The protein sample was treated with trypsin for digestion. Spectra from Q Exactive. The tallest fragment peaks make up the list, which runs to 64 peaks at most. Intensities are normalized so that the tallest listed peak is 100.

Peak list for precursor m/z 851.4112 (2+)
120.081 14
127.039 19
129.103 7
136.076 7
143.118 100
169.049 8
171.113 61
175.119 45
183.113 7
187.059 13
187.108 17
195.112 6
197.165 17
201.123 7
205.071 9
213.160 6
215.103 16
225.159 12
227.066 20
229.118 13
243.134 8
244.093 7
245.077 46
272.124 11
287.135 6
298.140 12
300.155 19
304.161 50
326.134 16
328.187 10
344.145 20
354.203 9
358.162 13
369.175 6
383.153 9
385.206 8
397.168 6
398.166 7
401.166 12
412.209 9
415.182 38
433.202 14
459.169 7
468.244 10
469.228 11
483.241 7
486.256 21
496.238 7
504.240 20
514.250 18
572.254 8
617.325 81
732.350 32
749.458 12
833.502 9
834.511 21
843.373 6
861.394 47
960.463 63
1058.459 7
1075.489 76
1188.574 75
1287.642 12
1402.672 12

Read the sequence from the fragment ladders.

The precursor has m/z 851.4112 and charge 2+, which gives a neutral mass of 1700.808 Da.

y ions, from the C-terminus, starting at water plus a proton (19.018):
y1 175.119: +156.101 = R
y2 304.161: +129.042 = E
y3 433.202: +129.041 = E
y4 504.240: +71.038 = A
y5 617.325: +113.085 = L/I
y6 732.350: +115.025 = D
y7 861.394: +129.044 = E
y8 960.463: +99.069 = V
y9 1075.489: +115.026 = D
y10 1188.574: +113.085 = L/I
y11 1287.642: +99.068 = V
y12 1402.672: +115.030 = D
Intact peptide (MH+) less the final y ion: 299.14 = a gap, left open

b series read N-terminus first; origin at a proton (1.007):
b2 171.113: +170.106 = a gap that may be A + V, or G + L/I (this step gives no order)
b3 300.155: +129.042 = E
b4 415.182: +115.027 = D
b5 514.250: +99.068 = V

Result: {170.106}EDVLDVEDLAEER, incomplete where a mass is shown. I and L are not distinguished.

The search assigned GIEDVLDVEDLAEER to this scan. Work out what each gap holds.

The gap of 170.106 is GI, calculated 170.106.
The whole peptide comes to 1700.810 Da, against 1700.808 measured.

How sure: 0.99
Identified fragments: 143.118 = a(2), 171.113 = b(2), 175.119 = y(1), 187.108 = DV-CO internal, 201.123 = LD-CO internal, 213.160 = VL internal, 215.103 = DV internal, 227.066 = ED-H2O internal, 229.118 = LD internal, 243.134 = IE internal, 245.077 = ED internal, 287.135 = y(2)-NH3, 300.155 = b(3), 304.161 = y(2), 326.134 = EDV-H2O internal, 328.187 = DVL internal, 344.145 = EDV internal, 358.162 = IED internal, 397.168 = b(4)-H2O, 415.182 = b(4), 433.202 = y(3), 459.169 = DVED internal, 486.256 = a(5), 496.238 = b(5)-H2O, 504.240 = y(4), 514.250 = b(5), 617.325 = y(5), 732.350 = y(6), 861.394 = y(7), 960.463 = y(8), 1058.459 = y(9)-NH3, 1075.489 = y(9), 1188.574 = y(10), 1287.642 = y(11), 1402.672 = y(12)